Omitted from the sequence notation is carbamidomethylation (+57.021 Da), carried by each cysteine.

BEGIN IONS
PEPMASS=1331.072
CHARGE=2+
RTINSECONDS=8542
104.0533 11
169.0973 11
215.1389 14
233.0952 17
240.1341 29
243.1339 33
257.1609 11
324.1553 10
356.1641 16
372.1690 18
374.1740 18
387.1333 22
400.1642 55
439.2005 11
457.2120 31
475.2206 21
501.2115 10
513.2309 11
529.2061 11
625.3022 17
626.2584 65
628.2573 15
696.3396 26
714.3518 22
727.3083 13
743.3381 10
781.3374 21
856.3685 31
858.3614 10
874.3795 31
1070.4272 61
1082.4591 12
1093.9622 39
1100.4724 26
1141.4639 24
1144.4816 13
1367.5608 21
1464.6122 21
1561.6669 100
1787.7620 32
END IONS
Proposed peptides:
1) ELMTPAACPEPPPEAPTEDDHDEL (confidence 99%)
PTMs: only the fixed ones | Theoretical neutral mass: 2660.1258 Da | Protein match: Glucosidase 2 subunit beta (PRKCSH, P14314) | Protein positions: 505-528 | Protein's organism: Homo sapiens | Observed mass: 2660.129 Da | Order not shown by the fragments: E1-L2, P5-A7, P9-E10, P13-E14, P16-D19, H21-L24
Peak labels: [(513.23, "y4"), (628.26, "y5"), (1070.43, "y9"), (1141.46, "y10"), (1367.56, "y12"), (1464.61, "y13"), (1561.67, "y14"), (781.34, "y14^2"), (1787.76, "y16"), (1093.96, "y20^2"), (1144.48, "y21^2"), (243.13, "b2"), (374.17, "b3"), (475.22, "b4"), (714.35, "b7"), (874.38, "b8"), (1100.47, "b10"), (356.16, "b3-H2O"), (457.21, "b4-H2O"), (625.30, "b6-H2O"), (696.34, "b7-H2O"), (856.37, "b8-H2O"), (1082.46, "b10-H2O"), (215.14, "a2"), (169.10, "PA internal"), (233.10, "MT internal"), (240.13, "PAA internal"), (324.16, "PEP internal"), (387.13, "CPE internal"), (400.16, "PAAC internal"), (626.26, "PAACPE internal"), (104.05, "imm. M")]

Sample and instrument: Sample organism: Homo sapiens. Sample details: material: colorectal tissue, microdissected cells (FFPE); clinical group: cancer. Fragmentation | HCD.